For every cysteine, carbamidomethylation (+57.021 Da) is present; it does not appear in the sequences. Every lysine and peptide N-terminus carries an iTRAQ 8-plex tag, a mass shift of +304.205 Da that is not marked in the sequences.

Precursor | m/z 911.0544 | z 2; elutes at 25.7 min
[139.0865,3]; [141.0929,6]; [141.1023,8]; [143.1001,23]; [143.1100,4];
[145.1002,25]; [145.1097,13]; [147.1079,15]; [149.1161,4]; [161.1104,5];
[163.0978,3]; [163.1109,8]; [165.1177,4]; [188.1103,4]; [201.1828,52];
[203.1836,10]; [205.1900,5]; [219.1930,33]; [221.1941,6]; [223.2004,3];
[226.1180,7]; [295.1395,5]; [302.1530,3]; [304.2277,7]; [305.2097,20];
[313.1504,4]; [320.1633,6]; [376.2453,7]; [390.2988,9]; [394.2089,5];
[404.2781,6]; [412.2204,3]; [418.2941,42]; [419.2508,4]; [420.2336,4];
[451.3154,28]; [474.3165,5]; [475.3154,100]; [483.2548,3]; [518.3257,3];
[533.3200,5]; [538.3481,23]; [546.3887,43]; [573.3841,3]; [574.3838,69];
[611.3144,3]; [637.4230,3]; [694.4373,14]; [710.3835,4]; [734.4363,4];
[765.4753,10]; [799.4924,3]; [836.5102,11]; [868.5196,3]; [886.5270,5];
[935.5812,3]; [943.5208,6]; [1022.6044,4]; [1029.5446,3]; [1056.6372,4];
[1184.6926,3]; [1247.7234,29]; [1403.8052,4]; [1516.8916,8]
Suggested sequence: LGVPGASVAAGVSK - 0.99
Modified residues: only the fixed ones; Theoretical neutral mass: 1820.0981 Da; Mass error: -2.1 ppm; Intensity explained: 58%; Bond coverage: 11 of 13; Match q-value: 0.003; Protein match: Phycocyanin beta subunit (cpcB1, B0JHB5); Location: 120-133; Species: Microcystis aeruginosa; Cleavage: one end was not made by the enzyme
Fragment assignments: 226.1180 = internal-PGA, 305.2097 = intact tag, 313.1504 = internal-PGAS, 390.2988 = a1, 412.2204 = internal-PGASV, 418.2941 = b1, 451.3154 = y1, 475.3154 = b2, 483.2548 = internal-PGASVA, 538.3481 = y2, 546.3887 = a3, 574.3838 = b3, 637.4230 = y3, 694.4373 = y4, 765.4753 = y5, 799.4924 = b6, 836.5102 = y6, 868.5196 = b7-18, 886.5270 = b7, 935.5812 = y7, 1022.6044 = y8, 1056.6372 = b9, 1184.6926 = b11, 1247.7234 = y11, 1403.8052 = y13

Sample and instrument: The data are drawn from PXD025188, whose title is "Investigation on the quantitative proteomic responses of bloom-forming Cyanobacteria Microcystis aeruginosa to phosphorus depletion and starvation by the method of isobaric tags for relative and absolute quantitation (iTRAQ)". Sample from Microcystis aeruginosa. The sample: strain: FACHB-905; material: cells; medium: BG-11 with varied phosphorus; time: 7 days; mixed conditions: phosphorus 5.4 mg/L (2 replicates), 0.054 mg/L (3 replicates), 0 mg/L (3 replicates); fraction: SCX fraction 5. The protein sample was treated with trypsin for digestion. Spectra were acquired by HCD fragmentation; the instrument was Q Exactive HF.